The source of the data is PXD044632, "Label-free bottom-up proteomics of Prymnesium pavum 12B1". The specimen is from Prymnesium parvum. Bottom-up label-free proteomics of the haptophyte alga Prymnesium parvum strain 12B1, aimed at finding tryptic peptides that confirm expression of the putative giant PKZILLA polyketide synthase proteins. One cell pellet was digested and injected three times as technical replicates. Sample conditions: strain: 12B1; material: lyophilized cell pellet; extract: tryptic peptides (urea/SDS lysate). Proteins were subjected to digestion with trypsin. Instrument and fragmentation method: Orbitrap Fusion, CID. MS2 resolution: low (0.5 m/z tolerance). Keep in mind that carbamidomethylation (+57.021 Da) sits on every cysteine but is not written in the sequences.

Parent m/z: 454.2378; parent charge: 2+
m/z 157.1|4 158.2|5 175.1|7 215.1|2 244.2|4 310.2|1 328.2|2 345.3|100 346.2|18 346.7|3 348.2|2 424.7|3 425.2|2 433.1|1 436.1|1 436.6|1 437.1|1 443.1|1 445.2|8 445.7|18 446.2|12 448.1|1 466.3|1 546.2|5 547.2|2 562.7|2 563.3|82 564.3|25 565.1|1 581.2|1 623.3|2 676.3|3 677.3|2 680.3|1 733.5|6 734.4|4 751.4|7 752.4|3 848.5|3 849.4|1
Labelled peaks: y1-H2O 157.1 | y1-NH3 158.2 | y1 175.1 | y2-NH3 215.1 | y3-NH3 328.2 | y3 345.3 | precursor-H2O^2 445.2 | precursor-NH3^2 446.2 | b4-NH3 546.2 | b4-NH3 13C 547.2 | b4 563.3 | b4 13C 564.3 | b5 676.3 | y6 751.4 | y6 13C 752.4
Hits: {"RQYDLGR": "confident, 99%"}
Modified residues: none
Mass error: -6.7 ppm
Explained intensity: 76%
Backbone bonds with an ion: 4 of 6
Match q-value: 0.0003
Source protein: 40S ribosomal protein S8 (AB1Y20_020373, A0AB34JWR5)
Order not fixed by the main ion series: Q2-D4